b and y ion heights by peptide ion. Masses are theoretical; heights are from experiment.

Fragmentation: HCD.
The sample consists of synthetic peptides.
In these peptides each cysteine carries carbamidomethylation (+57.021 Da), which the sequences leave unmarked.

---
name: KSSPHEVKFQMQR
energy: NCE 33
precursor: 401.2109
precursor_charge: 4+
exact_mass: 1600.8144
peak_mz: [434.2180, 433.8924, 175.1190, 401.5415, 709.3450, 562.2766, 601.8086, 303.1775, 419.2236, 650.3350, 533.2791, 491.9138, 383.1981, 468.7578, 837.4399, 462.9031, 936.5084, 1065.5510, 333.6639, 355.1761, 400.2191, 537.2780, 269.1426, 390.2085, 765.3890, 217.6126, 347.5223, 520.7798]
relInt: [100.0, 66.7, 54.8, 53.6, 33.3, 32.2, 31.0, 27.4, 21.4, 16.7, 15.5, 14.3, 11.9, 10.7, 10.7, 6.0, 6.0, 4.8, 3.6, 3.6, 3.6, 3.6, 2.4, 2.4, 2.4, 1.2, 1.2, 1.2]
ion: ["y3", "y10+++", "y1", "y9+++", "y5", "y4", "y9++", "y2", "y6++", "y10++", "y8++", "y12+++", "b7++", "y7++", "y6", "y11+++", "y7", "y8", "b6++", "y5++", "b4", "b5", "b5++", "b10+++", "b7", "y3++", "b9+++", "b9++"]

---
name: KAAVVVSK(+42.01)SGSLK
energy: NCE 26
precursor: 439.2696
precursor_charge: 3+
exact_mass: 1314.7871
peak_mz: [469.3133, 748.4199, 491.2824, 370.2449, 568.3817, 661.3879, 374.7136, 404.2504, 847.4883, 424.2478, 147.1128, 331.1976, 655.4138, 260.1969, 347.2289, 246.1448, 271.1765, 328.2105, 825.5193, 235.1603, 284.6945]
relInt: [100.0, 93.0, 56.0, 28.0, 27.0, 25.0, 21.0, 15.0, 14.0, 8.0, 6.0, 6.0, 6.0, 3.0, 3.0, 2.0, 2.0, 2.0, 2.0, 1.0, 1.0]
ion: ["b5", "y7", "y5", "b4", "b6", "y6", "y7++", "y4", "y8", "y8++", "y1", "y6++", "b7", "y2", "y3", "y5++", "b3", "b7++", "b8", "b5++", "b6++"]

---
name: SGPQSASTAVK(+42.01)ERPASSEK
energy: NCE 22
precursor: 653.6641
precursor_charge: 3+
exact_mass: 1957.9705
peak_mz: [795.4101, 751.8941, 716.3755, 859.4394, 370.1721, 457.2041, 528.2413, 672.8595, 907.9658, 622.3357, 586.8171, 671.3415]
relInt: [100.0, 79.5, 66.7, 23.1, 20.5, 10.3, 10.3, 10.3, 10.3, 7.7, 5.1, 2.6]
ion: ["y15++", "y14++", "y13++", "y16++", "b4", "b5", "b6", "y12++", "y17++", "y11++", "y10++", "b13++"]

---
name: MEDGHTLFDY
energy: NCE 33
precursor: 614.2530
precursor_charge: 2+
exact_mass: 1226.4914
peak_mz: [182.0812, 297.1081, 1046.4248, 784.3294, 671.2454, 261.0904, 570.1977, 931.3978, 967.4156, 1096.4581, 336.1263, 444.1765]
relInt: [100.0, 47.0, 29.0, 28.0, 26.0, 23.0, 23.0, 15.0, 12.0, 8.0, 5.0, 4.0]
ion: ["y1", "y2", "b9", "b7", "b6", "b2", "b5", "b8", "y8", "y9", "b6++", "y3"]

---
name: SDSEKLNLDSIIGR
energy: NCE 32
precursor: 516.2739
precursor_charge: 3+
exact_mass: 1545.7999
peak_mz: [345.2245, 545.3406, 203.0663, 672.8777, 660.3675, 232.1404, 458.3085, 887.4945, 774.3629, 564.8404, 175.1190, 1000.5786, 773.4516, 730.3912, 290.0983, 629.3617, 419.1409, 547.2358, 1002.4738, 1089.5059, 229.6579, 444.2271, 501.7405, 387.6851, 1128.6736, 173.1159]
relInt: [100.0, 94.0, 54.0, 39.0, 35.0, 31.0, 28.0, 28.0, 25.0, 21.0, 20.0, 19.0, 16.0, 10.0, 5.0, 5.0, 4.0, 4.0, 4.0, 4.0, 3.0, 3.0, 3.0, 2.0, 2.0, 1.0]
ion: ["y3", "y5", "b2", "y12++", "y6", "y2", "y4", "y8", "b7", "y10++", "y1", "y9", "y7", "y13++", "b3", "y11++", "b4", "b5", "b9", "b10", "y4++", "b8++", "b9++", "b7++", "y10", "y3++"]

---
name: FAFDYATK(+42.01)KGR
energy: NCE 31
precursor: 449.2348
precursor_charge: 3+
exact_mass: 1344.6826
peak_mz: [564.2958, 433.2481, 631.3886, 702.4257, 490.7616, 219.1128, 599.8144, 865.4890, 980.5160, 530.3409, 360.2354, 351.7165, 232.1404, 316.1979, 175.1190, 265.6741, 481.2082]
relInt: [100.0, 96.0, 96.0, 95.0, 70.0, 52.0, 51.0, 48.0, 47.0, 36.0, 32.0, 28.0, 24.0, 20.0, 7.0, 4.0, 2.0]
ion: ["y9++", "y7++", "y5", "y6", "y8++", "b2", "y10++", "y7", "y8", "y4", "y3", "y6++", "y2", "y5++", "y1", "y4++", "b4"]

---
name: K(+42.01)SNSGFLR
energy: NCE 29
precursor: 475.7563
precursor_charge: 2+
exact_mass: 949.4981
peak_mz: [780.3999, 693.3679, 579.3250, 258.1448, 492.2929, 175.1190, 288.2030, 372.1878, 435.2714, 459.2198]
relInt: [100.0, 98.0, 35.0, 33.0, 23.0, 16.0, 10.0, 8.0, 5.0, 4.0]
ion: ["y7", "y6", "y5", "b2", "y4", "y1", "y2", "b3", "y3", "b4"]

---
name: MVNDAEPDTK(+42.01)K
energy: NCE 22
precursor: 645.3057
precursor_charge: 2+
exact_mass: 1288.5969
peak_mz: [630.3457, 1059.4952, 231.1162, 759.3883, 660.2657, 530.2513, 830.4254, 945.4524, 460.1860, 531.2231, 345.1591, 579.7855, 418.2660, 147.1128, 317.2183, 1158.5637, 1143.4987, 533.2930, 872.3455, 973.3931]
relInt: [100.0, 71.0, 42.0, 33.0, 29.0, 26.0, 24.0, 20.0, 16.0, 15.0, 13.0, 10.0, 6.0, 5.0, 4.0, 4.0, 3.0, 2.0, 1.0, 1.0]
ion: ["y5", "y9", "b2", "y6", "b6", "y9++", "y7", "y8", "b4", "b5", "b3", "y10++", "y3", "y1", "y2", "y10", "b10", "y4", "b8", "b9"]

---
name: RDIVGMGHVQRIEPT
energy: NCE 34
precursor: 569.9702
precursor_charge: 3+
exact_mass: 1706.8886
peak_mz: [729.3712, 217.1183, 746.3961, 842.4730, 743.4046, 433.7187, 541.3093, 625.3328, 120.0655, 672.3497, 490.2696, 483.2529, 385.2194, 272.1353, 681.8748, 866.4301, 547.2822, 615.3461, 484.2878, 518.7803, 979.5320, 1036.5535, 965.4985, 365.1892]
relInt: [100.0, 88.2, 80.7, 59.1, 52.7, 51.6, 32.3, 32.3, 21.5, 16.1, 15.1, 11.8, 10.8, 9.7, 9.7, 8.6, 7.5, 6.5, 5.4, 5.4, 5.4, 5.4, 4.3, 3.2]
ion: ["b7", "y2", "b13++", "y7", "y6", "b8++", "b5", "b11++", "y1", "b6", "y8++", "b9++", "b3", "b2", "b12++", "b8", "b10++", "y5", "b4", "y9++", "y8", "y9", "b9", "b7++"]

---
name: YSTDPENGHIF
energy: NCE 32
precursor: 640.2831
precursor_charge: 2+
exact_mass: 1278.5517
peak_mz: [813.3890, 251.1026, 407.1981, 1029.4636, 467.1772, 1116.4956, 587.2936, 928.4159, 416.2292, 473.2507, 279.1703, 1001.3959]
relInt: [100.0, 39.0, 34.0, 19.0, 14.0, 14.0, 12.0, 12.0, 9.0, 8.0, 6.0, 6.0]
ion: ["y7", "b2", "y7++", "y9", "b4", "y10", "y5", "y8", "y3", "y4", "y2", "b9"]